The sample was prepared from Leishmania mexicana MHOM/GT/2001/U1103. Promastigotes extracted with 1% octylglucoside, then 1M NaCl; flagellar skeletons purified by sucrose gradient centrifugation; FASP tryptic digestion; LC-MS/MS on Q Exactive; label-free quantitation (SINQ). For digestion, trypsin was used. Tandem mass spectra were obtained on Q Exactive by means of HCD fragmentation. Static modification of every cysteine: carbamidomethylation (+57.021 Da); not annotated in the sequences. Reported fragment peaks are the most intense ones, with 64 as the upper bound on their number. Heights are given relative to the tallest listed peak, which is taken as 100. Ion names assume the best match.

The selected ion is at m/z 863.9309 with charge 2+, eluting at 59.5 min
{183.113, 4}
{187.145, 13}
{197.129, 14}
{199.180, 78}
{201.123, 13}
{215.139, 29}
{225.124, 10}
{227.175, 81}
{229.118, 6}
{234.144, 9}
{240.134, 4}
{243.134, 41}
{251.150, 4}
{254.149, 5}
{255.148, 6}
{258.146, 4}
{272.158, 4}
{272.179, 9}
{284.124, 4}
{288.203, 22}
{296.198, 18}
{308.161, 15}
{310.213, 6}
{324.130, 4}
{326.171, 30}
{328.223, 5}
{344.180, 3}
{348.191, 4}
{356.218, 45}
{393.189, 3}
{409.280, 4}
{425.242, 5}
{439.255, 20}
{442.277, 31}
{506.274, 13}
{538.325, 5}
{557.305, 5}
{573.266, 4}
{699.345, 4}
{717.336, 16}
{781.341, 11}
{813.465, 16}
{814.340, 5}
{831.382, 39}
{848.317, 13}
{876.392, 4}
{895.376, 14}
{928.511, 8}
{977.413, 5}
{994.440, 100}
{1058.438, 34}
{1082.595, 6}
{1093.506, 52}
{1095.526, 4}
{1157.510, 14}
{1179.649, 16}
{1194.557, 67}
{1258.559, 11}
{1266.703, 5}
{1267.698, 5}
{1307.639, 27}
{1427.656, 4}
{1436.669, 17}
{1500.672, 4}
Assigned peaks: 393.189 = y3, 506.274 = y4, 781.341 = y6, 895.376 = y7, 1058.438 = y8, 1157.510 = y9, 1258.559 = y10, 1500.672 = y12, 227.175 = b2, 356.218 = b3, 442.277 = y4-64, 557.305 = y5-64, 717.336 = y6-64, 831.382 = y7-64, 994.440 = y8-64, 1093.506 = y9-64, 1194.557 = y10-64, 1307.639 = y11-64, 928.511 = b8-18, 199.180 = a2, 328.223 = a3, 326.171 = int. ELT-18, 344.180 = int. ELT
Proposed peptides:
1) LLELTVYNCDLAM(ox)R 0.99
Modifications: oxidation on M13
Formula: C74H123N19O24S2
Mass error: +2.5 ppm
Backbone bonds with an ion: 9 of 13
Neutral mass: 1725.847 Da
Order not shown by the fragments: C9-D10, A12-R14